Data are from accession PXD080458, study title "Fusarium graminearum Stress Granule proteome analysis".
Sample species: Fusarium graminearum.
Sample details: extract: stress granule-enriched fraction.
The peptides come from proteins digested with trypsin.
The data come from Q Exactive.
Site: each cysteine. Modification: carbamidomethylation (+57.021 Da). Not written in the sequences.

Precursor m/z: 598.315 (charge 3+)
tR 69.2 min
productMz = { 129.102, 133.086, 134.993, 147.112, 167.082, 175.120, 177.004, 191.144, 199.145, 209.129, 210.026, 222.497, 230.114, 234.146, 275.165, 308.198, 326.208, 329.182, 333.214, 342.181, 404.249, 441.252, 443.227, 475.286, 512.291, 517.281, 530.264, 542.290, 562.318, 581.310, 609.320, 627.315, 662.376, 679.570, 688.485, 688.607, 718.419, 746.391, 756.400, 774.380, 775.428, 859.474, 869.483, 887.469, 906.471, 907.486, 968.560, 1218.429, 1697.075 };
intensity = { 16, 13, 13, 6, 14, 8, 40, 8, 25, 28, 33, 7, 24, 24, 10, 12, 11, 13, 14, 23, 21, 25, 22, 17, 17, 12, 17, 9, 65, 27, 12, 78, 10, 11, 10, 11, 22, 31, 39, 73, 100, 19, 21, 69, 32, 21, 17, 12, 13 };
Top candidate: PPFVADFLMGGVSAAVSK
How sure: secure, 99%
Other possibilities: n/a
Modifications: none
Theoretical neutral mass: 1791.9229 Da
Intensity explained: 60%
Bonds covered: 14 of 17
Organism: Gibberella zeae
Measured neutral mass: 1791.923 Da
Order taken from the database: P1-F3, G11-V12
Fragment matches: 129.102 -> y1-H2O, 147.112 -> y1, 230.114 -> internal SAA, 234.146 -> y2, 329.182 -> internal VSAA, 333.214 -> y3, 342.181 -> b3, 404.249 -> y4, 441.252 -> b4, 475.286 -> y5, 512.291 -> b5, 530.264 -> internal PFVAD, 562.318 -> y6, 627.315 -> b6, 718.419 -> y8, 746.391 -> a7, 774.380 -> b7, 775.428 -> y9, 859.474 -> a8, 887.469 -> b8, 906.471 -> y10